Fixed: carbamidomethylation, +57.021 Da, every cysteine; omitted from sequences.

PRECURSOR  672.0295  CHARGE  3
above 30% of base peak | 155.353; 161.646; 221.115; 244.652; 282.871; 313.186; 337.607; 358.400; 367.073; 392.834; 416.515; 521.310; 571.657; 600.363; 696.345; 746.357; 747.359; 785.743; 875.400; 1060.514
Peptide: AGIAVTVAGLTGKEPVQCSR
Confidence: possible
Precursor neutral mass: 2013.067 Da
Assignments:
m/z 313.186: b4
m/z 746.357: y6
m/z 875.400: y7
m/z 1060.514: y9

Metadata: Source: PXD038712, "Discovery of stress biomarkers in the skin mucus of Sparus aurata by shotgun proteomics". This sample is of Sparus aurata origin. Recorded for this sample: material: skin mucus; treatment: hypoxia. The sample was digested using trypsin. Instrument | Q Exactive.